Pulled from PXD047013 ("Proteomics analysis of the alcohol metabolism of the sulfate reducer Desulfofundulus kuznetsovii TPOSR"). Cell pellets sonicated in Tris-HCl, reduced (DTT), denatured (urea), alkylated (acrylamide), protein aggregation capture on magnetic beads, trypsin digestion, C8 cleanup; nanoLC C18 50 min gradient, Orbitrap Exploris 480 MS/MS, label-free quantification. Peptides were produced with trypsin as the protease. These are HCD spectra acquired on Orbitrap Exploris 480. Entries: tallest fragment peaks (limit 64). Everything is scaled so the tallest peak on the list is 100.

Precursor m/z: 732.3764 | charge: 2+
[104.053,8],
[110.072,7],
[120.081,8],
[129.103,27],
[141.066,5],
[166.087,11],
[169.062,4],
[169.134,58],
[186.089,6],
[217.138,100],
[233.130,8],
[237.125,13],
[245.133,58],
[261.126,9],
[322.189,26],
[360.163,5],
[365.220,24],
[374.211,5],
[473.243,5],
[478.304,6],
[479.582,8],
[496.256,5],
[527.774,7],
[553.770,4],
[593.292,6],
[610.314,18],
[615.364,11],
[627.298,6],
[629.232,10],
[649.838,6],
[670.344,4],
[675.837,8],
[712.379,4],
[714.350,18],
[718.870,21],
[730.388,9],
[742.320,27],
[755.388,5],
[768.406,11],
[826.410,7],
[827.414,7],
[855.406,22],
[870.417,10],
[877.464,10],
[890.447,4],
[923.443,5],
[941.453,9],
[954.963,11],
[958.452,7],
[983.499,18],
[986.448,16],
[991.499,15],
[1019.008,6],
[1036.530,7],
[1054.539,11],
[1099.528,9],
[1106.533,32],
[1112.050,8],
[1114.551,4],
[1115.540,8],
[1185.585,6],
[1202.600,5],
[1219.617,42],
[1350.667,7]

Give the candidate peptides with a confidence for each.
- LMLDNFDHIKAF	firm

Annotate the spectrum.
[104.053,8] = imm. M,
[110.072,7] = imm. H,
[120.081,8] = imm. F,
[129.103,27] = n/a,
[141.066,5] = n/a,
[166.087,11] = y1,
[169.062,4] = n/a,
[169.134,58] = n/a,
[186.089,6] = n/a,
[217.138,100] = a2,
[233.130,8] = n/a,
[237.125,13] = y2,
[245.133,58] = b2,
[261.126,9] = n/a,
[322.189,26] = n/a,
[360.163,5] = MLD internal,
[365.220,24] = y3,
[374.211,5] = n/a,
[473.243,5] = b4,
[478.304,6] = y4,
[479.582,8] = n/a,
[496.256,5] = y8^2+,
[527.774,7] = n/a,
[553.770,4] = y9^2+,
[593.292,6] = n/a,
[610.314,18] = y10^2+,
[615.364,11] = y5,
[627.298,6] = n/a,
[629.232,10] = n/a,
[649.838,6] = b11^2+,
[670.344,4] = n/a,
[675.837,8] = y11^2+,
[712.379,4] = y6-H2O,
[714.350,18] = n/a,
[718.870,21] = n/a,
[730.388,9] = y6,
[742.320,27] = n/a,
[755.388,5] = n/a,
[768.406,11] = n/a,
[826.410,7] = n/a,
[827.414,7] = n/a,
[855.406,22] = n/a,
[870.417,10] = n/a,
[877.464,10] = y7,
[890.447,4] = n/a,
[923.443,5] = n/a,
[941.453,9] = n/a,
[954.963,11] = n/a,
[958.452,7] = a8,
[983.499,18] = n/a,
[986.448,16] = b8,
[991.499,15] = y8,
[1019.008,6] = n/a,
[1036.530,7] = n/a,
[1054.539,11] = n/a,
[1099.528,9] = b9,
[1106.533,32] = y9,
[1112.050,8] = n/a,
[1114.551,4] = n/a,
[1115.540,8] = n/a,
[1185.585,6] = n/a,
[1202.600,5] = y10-NH3,
[1219.617,42] = y10,
[1350.667,7] = y11